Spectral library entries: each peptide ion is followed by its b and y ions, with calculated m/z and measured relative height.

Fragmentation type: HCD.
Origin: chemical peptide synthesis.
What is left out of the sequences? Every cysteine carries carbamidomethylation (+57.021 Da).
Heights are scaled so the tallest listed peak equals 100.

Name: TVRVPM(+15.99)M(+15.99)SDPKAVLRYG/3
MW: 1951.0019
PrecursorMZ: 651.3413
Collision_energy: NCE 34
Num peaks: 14
201.123 4 b2
239.103 4 y2
350.694 4 b6 2+
357.224 7 b3
403.748 15 y7 2+
452.274 100 y8 2+
456.293 9 b4
508.288 10 y4
607.356 20 y5
678.393 86 y6
700.381 6 b6
806.488 23 y7
903.541 18 y8
1049.475 20 b9

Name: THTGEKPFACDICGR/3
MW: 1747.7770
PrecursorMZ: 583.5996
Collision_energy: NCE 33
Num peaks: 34
175.119 4 y1
232.140 5 y2
239.114 100 b2
253.131 1 y4 2+
327.664 1 b6 2+
340.162 11 b3
376.190 3 b7 2+
390.660 2 y6 2+
392.171 14 y3
397.183 2 b4
449.725 3 b8 2+
485.243 2 b9 2+
499.713 1 y8 2+
505.255 26 y4
526.226 6 b5
548.239 21 y9 2+
565.258 2 b10 2+
612.287 14 y10 2+
620.282 21 y5
622.772 2 b11 2+
654.321 4 b6
676.808 2 y11 2+
679.314 1 b12 2+
705.319 14 y12 2+
755.842 45 y13 2+
780.313 34 y6
824.372 1 y14 2+
851.350 35 y7
898.442 1 b8
969.479 1 b9
998.418 15 y8
1095.471 73 y9
1223.566 2 y10
1244.536 1 b11

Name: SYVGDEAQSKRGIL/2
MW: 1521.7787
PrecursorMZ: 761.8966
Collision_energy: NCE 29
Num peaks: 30
132.102 1 y1
245.186 1 y2
251.103 100 b2
350.171 16 b3
401.251 1 y7 2+
407.193 3 b4
436.769 4 y8 2+
458.309 13 y4
501.291 15 y9 2+
522.219 7 b5
558.804 9 y10 2+
586.404 8 y5
587.315 49 y11 2+
611.297 7 b11 2+
636.849 98 y12 2+
639.807 5 b12 2+
651.262 3 b6
673.436 25 y6
696.349 21 b13 2+
718.381 13 y13 2+
722.299 3 b7
801.494 20 y7
850.358 2 b8
872.531 27 y8
937.390 1 b9
1001.574 21 y9
1065.485 1 b10
1116.601 12 y10
1173.622 64 y11
1272.691 22 y12

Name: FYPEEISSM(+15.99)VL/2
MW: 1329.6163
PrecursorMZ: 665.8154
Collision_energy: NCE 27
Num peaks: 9
132.102 100 y1
231.170 100 y2
311.139 73 b2
378.206 25 y3
552.270 43 y5
665.354 27 y6
779.361 68 b6
1020.492 49 y9
1100.460 46 b9

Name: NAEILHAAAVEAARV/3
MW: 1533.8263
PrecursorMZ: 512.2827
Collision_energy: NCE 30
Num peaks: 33
118.086 4 y1
186.087 35 b2
208.634 2 y4 2+
273.156 1 y5 2+
274.187 6 y2
315.130 15 b3
322.690 8 y6 2+
339.682 3 b6 2+
345.224 17 y3
375.201 5 b7 2+
410.719 6 b8 2+
416.262 57 y4
428.214 4 b4
446.238 9 b9 2+
495.772 2 b10 2+
497.775 57 y10 2+
541.298 1 b5
545.304 100 y5
554.317 25 y11 2+
610.859 28 y12 2+
644.373 30 y6
675.380 66 y13 2+
678.357 3 b6
710.899 30 y14 2+
715.410 29 y7
749.394 3 b7
786.447 31 y8
820.431 6 b8
857.484 37 y9
891.468 17 b9
990.537 2 b10
994.543 10 y10
1107.627 2 y11

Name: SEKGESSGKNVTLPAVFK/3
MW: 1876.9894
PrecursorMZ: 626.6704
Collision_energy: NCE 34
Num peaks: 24
147.113 88 y1
173.092 5 b3 2+
197.128 7 y3 2+
217.082 21 b2
294.181 81 y2
345.177 4 b3
393.250 20 y3
402.198 15 b4
445.714 5 b9 2+
464.287 9 y4
502.736 23 b10 2+
531.241 17 b5
552.270 5 b11 2+
561.340 100 y5
659.336 13 b13 2+
674.424 24 y6
743.381 11 b15 2+
762.326 6 b8
767.417 26 y15 2+
775.471 65 y7
831.465 16 y16 2+
874.540 25 y8
890.421 19 b9
988.583 20 y9